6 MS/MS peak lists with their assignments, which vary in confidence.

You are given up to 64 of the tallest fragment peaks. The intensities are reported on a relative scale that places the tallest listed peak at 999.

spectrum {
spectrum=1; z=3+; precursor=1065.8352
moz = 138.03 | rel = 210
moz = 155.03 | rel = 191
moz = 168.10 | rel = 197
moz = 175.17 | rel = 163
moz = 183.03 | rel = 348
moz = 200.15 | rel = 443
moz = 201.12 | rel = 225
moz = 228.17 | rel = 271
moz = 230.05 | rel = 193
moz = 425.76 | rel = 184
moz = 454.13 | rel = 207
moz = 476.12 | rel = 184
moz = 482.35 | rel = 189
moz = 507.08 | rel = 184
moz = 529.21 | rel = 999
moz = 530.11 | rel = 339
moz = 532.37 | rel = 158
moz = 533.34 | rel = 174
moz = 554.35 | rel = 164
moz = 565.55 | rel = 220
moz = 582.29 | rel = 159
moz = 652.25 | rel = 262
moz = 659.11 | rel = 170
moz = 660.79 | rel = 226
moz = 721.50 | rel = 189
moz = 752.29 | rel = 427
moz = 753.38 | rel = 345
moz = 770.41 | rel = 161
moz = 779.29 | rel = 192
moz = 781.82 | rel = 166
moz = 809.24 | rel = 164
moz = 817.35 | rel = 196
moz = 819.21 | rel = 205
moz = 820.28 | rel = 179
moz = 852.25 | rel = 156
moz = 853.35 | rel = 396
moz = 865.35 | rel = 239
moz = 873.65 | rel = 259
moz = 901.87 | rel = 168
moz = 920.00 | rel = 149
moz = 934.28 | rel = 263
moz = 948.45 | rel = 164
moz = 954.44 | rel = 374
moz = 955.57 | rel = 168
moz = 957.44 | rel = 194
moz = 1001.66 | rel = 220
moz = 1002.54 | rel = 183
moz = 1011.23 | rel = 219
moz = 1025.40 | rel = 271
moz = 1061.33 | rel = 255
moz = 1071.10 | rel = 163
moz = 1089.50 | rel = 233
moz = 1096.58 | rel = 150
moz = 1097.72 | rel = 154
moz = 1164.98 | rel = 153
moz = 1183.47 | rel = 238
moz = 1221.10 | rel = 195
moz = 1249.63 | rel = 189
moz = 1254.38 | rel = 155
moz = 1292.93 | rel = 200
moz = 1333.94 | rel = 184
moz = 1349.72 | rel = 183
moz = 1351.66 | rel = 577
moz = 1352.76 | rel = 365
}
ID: none found

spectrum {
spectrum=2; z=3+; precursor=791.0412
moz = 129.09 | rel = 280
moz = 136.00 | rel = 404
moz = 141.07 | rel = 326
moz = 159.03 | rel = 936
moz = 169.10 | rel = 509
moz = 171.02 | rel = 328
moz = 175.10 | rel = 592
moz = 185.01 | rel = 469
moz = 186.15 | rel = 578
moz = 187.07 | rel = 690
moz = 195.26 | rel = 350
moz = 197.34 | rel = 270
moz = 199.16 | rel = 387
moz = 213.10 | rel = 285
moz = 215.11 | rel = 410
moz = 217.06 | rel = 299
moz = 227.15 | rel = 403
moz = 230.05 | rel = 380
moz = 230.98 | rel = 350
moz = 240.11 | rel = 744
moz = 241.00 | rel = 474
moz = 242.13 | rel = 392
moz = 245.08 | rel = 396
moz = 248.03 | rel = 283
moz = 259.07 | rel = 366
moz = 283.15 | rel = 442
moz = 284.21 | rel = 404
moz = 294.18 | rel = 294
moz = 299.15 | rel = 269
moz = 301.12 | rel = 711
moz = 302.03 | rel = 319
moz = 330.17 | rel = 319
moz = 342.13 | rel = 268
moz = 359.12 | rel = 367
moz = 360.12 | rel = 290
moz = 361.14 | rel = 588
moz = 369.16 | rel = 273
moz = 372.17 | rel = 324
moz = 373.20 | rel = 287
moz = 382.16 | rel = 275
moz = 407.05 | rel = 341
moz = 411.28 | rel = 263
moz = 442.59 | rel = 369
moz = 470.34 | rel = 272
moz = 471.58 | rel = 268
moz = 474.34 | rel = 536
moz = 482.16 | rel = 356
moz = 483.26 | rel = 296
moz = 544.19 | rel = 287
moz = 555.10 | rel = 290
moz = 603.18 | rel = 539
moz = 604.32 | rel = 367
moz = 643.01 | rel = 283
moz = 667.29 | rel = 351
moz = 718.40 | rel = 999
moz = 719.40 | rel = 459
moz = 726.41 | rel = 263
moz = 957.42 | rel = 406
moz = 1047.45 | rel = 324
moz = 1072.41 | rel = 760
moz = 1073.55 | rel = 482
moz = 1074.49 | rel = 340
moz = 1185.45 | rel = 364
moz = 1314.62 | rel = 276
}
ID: none found

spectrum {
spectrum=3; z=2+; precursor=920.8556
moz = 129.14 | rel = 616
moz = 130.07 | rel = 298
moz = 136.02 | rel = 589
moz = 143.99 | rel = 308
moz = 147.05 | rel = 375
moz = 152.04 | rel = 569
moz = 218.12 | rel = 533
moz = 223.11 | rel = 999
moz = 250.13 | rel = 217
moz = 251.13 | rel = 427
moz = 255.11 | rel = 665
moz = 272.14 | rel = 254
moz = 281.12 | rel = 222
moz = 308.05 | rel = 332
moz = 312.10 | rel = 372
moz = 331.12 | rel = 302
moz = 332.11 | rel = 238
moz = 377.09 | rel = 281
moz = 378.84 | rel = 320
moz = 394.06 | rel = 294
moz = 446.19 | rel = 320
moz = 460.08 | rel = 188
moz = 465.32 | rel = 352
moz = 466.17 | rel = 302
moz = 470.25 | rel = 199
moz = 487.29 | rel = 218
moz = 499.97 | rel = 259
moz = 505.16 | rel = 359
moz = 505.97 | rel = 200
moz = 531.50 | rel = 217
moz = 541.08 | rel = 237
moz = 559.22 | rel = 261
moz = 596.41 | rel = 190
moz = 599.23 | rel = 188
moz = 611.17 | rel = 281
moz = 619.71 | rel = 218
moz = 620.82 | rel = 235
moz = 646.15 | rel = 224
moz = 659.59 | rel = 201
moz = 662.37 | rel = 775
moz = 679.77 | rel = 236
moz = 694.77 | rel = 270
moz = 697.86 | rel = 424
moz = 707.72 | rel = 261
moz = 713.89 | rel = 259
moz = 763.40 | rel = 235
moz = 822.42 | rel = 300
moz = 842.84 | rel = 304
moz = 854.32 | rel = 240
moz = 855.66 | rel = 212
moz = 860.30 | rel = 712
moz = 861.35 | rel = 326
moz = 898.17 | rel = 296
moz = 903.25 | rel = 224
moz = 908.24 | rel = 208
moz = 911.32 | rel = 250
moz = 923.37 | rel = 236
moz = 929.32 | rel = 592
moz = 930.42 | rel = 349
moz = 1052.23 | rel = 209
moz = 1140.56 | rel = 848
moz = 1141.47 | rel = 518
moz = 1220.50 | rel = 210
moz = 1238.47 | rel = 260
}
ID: SYGS[+79.9663]QPNS[+79.9663]PTSEDLAK (confidence 95%)
Elemental formula: C70H111N19O35P2; Calculated mass: 1839.6965 Da; Bond coverage: 11 of 15
Annotation: 147.05 -> y1 | 218.12 -> y2 | 331.12 -> y3 | 446.19 -> y4 | 662.37 -> y6 | 763.40 -> y7 | 860.30 -> y8 | 1141.47 -> y10 | 1238.47 -> y11 | 619.71 -> y11 2+ | 251.13 -> b2 | 308.05 -> b3 | 129.14 -> y1-H2O | 465.32 -> y9-H3PO4 2+ | 1140.56 -> y11-H3PO4 | 1220.50 -> y11-H2O | 377.09 -> b4-H3PO4 | 505.16 -> b5-H3PO4 | 223.11 -> a2 | 136.02 -> imm Y | 861.35 -> y8 isotope

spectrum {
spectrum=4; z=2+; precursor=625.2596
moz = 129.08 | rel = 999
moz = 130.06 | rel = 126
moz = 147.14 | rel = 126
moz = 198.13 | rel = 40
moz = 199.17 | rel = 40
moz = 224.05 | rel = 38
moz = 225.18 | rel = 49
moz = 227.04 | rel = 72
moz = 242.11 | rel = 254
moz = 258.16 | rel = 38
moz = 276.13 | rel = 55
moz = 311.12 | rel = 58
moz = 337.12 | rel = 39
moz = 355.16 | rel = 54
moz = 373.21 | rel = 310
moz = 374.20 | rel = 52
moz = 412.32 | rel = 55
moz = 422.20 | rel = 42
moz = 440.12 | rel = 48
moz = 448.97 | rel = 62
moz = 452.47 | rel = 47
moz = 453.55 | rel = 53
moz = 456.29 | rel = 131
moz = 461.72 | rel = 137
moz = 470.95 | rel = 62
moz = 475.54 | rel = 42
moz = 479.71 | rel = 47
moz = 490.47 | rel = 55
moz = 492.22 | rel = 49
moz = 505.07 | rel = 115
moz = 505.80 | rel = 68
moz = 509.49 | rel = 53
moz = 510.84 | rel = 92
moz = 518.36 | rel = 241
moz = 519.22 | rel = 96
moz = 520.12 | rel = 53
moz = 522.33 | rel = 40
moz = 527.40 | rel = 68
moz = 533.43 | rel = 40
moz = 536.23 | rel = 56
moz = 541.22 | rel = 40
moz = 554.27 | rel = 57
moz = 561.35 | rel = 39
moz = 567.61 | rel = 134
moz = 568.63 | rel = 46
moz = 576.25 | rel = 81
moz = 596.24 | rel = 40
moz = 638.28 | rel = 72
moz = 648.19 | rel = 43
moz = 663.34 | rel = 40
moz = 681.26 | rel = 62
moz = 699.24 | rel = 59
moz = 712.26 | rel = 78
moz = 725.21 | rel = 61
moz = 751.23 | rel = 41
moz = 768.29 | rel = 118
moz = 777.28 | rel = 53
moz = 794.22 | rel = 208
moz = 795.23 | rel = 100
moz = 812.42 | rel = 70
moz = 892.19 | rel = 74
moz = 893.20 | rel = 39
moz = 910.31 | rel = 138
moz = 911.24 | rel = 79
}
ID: LKS[+79.9663]EGTT[+79.9663]PEK (confidence 95%)
Elemental formula: C46H82N12O24P2; Calculated mass: 1248.5040 Da; Bond coverage: 6 of 9
Annotation: 147.14 -> y1 | 276.13 -> y2 | 373.21 -> y3 | 554.27 -> y4 | 712.26 -> y6 | 505.07 -> y8 2+ | 242.11 -> b2 | 129.08 -> y1-H2O | 258.16 -> y2-H2O | 355.16 -> y3-H2O | 456.29 -> y4-H3PO4 | 536.23 -> y4-H2O | 638.28 -> y5-NH3 | 910.31 -> y8-H3PO4 | 224.05 -> b2-H2O | 225.18 -> b2-NH3 | 311.12 -> b3-H3PO4 | 440.12 -> b4-H3PO4 | 576.25 -> p-H3PO4 2+ | 374.20 -> y3 isotope | 911.24 -> y8-H3PO4 isotope

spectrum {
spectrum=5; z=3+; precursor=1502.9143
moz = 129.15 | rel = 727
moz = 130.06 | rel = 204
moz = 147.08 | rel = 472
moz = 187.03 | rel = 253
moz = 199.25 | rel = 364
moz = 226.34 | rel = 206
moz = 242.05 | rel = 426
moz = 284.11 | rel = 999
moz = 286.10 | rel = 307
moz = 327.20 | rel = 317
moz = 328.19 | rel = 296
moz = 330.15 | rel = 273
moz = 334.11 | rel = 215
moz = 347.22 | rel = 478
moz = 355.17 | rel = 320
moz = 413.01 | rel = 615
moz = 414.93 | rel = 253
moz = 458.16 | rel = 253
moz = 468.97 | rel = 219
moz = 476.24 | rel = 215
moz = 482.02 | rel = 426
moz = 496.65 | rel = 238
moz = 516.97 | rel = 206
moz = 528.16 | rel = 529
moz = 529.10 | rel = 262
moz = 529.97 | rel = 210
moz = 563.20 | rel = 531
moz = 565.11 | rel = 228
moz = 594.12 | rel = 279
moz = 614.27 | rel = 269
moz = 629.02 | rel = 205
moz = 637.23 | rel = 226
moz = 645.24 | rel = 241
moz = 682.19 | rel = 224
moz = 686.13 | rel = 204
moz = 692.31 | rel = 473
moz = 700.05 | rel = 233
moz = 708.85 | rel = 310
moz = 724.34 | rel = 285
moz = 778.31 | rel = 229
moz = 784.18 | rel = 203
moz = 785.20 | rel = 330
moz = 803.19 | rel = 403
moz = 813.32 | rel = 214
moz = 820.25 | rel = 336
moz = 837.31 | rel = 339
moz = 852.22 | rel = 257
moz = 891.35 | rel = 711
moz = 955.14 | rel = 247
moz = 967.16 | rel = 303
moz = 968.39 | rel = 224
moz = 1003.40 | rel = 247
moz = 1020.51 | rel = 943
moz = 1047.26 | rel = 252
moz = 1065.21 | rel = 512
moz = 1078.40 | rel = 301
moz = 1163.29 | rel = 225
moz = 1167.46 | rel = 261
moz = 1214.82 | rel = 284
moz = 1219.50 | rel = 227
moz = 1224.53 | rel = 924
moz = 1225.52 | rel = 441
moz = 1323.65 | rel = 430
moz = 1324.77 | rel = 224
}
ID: no confident match

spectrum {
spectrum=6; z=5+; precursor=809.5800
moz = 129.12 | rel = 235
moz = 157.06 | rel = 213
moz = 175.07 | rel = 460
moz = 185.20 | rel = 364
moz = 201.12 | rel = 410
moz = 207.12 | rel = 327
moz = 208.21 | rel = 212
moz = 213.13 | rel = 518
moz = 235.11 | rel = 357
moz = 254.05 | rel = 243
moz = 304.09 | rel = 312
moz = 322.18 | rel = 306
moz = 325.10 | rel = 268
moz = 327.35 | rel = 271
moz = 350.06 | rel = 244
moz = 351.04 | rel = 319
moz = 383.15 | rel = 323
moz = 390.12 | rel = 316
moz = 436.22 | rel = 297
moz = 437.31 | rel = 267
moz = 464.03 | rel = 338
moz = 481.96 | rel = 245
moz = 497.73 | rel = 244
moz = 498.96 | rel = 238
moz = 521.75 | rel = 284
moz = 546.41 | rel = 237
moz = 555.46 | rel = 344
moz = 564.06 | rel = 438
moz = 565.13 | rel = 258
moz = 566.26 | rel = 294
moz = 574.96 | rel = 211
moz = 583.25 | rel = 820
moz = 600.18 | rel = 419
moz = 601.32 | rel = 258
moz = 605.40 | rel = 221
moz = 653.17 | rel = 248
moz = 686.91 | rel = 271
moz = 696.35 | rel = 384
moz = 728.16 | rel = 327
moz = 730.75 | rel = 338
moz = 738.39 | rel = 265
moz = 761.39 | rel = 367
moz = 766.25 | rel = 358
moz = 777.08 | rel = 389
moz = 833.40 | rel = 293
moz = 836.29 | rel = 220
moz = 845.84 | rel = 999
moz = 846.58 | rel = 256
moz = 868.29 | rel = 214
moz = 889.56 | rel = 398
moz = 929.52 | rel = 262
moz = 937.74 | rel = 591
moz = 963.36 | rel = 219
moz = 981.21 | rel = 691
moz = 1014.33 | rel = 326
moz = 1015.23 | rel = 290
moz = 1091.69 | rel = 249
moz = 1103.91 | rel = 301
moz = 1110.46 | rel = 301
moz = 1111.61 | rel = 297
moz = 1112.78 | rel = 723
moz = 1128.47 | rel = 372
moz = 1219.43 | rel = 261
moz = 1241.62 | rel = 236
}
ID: unidentified

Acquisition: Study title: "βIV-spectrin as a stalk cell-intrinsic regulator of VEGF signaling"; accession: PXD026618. This sample is of Mus musculus origin. The study asks how the cytoskeletal protein betaIV-spectrin regulates sprouting angiogenesis and VEGF receptor 2 signaling. Proteomes and phosphoproteomes of control and betaIV-spectrin knockdown (shRNA) mouse embryonic endothelial cells were compared by label-free LC-MS/MS. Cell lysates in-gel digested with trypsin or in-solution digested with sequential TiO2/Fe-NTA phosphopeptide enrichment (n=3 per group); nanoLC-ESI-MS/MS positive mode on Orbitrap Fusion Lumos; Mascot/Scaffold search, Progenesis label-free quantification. These spectra were measured on Orbitrap Fusion Lumos. Fragment masses are of low resolution, good to about 0.5 m/z.